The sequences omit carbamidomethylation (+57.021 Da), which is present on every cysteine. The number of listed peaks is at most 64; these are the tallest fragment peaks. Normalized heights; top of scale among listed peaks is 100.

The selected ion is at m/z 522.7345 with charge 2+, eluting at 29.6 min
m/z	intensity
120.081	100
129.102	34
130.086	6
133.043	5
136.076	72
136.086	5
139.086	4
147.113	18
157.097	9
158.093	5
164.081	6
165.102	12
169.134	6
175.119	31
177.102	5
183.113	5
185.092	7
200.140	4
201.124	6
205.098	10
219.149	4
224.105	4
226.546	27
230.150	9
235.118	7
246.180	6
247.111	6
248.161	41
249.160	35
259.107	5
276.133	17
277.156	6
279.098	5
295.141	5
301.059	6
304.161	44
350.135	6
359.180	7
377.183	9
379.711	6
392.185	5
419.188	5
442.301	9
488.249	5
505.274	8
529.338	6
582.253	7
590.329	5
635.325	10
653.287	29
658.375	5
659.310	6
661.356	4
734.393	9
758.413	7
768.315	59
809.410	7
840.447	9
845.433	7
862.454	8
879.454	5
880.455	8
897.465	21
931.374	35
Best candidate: IYDAYDER (99%)
Formula: C46H65N11O17
Theoretical neutral mass: 1043.4560 Da
Cleavages seen: 7 of 7
Precursor neutral mass: 1043.454 Da
Annotated peaks: [(136.076, "imm(Y)"), (158.093, "y1-NH3"), (175.119, "y1"), (249.160, "a2"), (277.156, "b2"), (304.161, "y2"), (350.135, "internal-YDA"), (392.185, "b3"), (419.188, "y3"), (582.253, "y4"), (653.287, "y5"), (768.315, "y6"), (931.374, "y7")]

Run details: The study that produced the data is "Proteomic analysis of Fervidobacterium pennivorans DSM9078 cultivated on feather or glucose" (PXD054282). Biological source: Fervidobacterium pennivorans DSM 9078. Sample details: strain: DSM 9078; genome: CP003260. The digestion used trypsin. Acquisition was done on Orbitrap Exploris 480.